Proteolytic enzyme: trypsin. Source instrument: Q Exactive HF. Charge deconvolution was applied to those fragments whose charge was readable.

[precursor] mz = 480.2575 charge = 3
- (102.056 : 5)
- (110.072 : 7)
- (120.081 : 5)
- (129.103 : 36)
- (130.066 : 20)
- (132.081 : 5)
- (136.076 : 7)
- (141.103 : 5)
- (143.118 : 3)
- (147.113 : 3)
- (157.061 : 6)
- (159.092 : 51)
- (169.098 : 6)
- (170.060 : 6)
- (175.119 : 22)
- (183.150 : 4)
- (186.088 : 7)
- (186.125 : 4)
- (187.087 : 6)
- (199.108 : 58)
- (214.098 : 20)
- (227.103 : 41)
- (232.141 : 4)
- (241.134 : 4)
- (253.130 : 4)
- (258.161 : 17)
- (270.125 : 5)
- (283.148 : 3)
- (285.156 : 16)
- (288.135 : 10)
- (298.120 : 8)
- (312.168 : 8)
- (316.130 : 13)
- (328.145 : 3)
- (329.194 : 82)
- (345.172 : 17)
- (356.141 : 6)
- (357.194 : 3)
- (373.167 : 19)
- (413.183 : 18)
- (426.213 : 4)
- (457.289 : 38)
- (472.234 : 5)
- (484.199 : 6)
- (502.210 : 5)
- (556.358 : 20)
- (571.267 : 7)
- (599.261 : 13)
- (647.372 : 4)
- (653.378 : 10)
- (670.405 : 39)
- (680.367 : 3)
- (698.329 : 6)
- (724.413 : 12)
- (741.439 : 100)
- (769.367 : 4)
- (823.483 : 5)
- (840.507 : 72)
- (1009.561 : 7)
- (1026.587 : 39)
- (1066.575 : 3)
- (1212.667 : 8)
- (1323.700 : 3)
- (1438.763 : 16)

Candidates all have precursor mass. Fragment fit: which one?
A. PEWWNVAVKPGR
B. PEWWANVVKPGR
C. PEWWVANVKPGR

Option C.

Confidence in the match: very strong, 99%
Fragment matches: 741.44 is y7; 329.19 is y3; 840.51 is y8; 199.11 is a2; 159.09 is immonium W; 227.10 is b2; 1026.59 is y9; 670.41 is y6; 457.29 is y4; 175.12 is y1; 556.36 is y5; 373.17 is int(WW); 413.18 is b3; 345.17 is int(WW-CO); 1438.76 is precursor; 285.16 is int(VAN); 316.13 is int(EW); 599.26 is b4; 724.41 is y7-NH3; 288.14 is int(EW-CO); 653.38 is y6-NH3; 1212.67 is y10; 312.17 is y3-NH3; 298.12 is int(EW-H2O); 571.27 is a4; 1009.56 is y9-NH3; 186.09 is int(AN); 484.20 is int(EWW-H2O); 698.33 is b5; 823.48 is y8-NH3; 472.23 is int(WWV); 502.21 is int(EWW); 102.06 is immonium E; 769.37 is b6; 232.14 is y2; 357.19 is int(WVA); 1323.70 is y11-H2O